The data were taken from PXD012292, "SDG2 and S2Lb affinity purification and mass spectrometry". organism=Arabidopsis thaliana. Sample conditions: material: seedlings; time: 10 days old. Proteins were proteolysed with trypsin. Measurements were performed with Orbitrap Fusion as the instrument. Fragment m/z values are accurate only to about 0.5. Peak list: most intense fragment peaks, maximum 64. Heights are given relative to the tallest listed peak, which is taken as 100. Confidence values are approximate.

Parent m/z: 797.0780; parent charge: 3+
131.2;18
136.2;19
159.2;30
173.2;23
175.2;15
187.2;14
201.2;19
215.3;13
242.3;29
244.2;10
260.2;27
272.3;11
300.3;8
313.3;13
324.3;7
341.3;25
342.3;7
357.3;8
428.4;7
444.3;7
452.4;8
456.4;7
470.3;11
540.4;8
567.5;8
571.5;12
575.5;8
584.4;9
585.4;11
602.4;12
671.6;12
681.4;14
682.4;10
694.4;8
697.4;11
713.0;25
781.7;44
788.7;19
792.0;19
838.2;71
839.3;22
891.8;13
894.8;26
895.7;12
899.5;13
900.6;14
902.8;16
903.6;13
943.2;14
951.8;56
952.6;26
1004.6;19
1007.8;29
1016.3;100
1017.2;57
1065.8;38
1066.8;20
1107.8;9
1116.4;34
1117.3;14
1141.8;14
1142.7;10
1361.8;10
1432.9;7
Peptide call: SATVENLIEAGYHSW(+15.99)SNLLLR [medium]
Measured neutral mass: 2388.212 Da
Marked peaks: y1 = 175.2, y3++ = 201.2, y8 = 1004.6, y9 = 1141.8, y9++ = 571.5, y11 = 1361.8, y11++ = 681.4, y12 = 1432.9, y13++ = 781.7, y15++ = 894.8, y16++ = 951.8, y17++ = 1016.3, y18++ = 1065.8, y19++ = 1116.4, b2 = 159.2, b3 = 260.2, b6 = 602.4, y7-H2O = 899.5, y7-NH3 = 900.6, b3-H2O = 242.3, b4-H2O = 341.3, b5-H2O = 470.3, b6-H2O = 584.4, b6-NH3 = 585.4, a2 = 131.2, b7-H2O or y6-H2O = 697.4, y14++ or b15++ = 838.2, Y immonium = 136.2, y9 isotope = 1142.7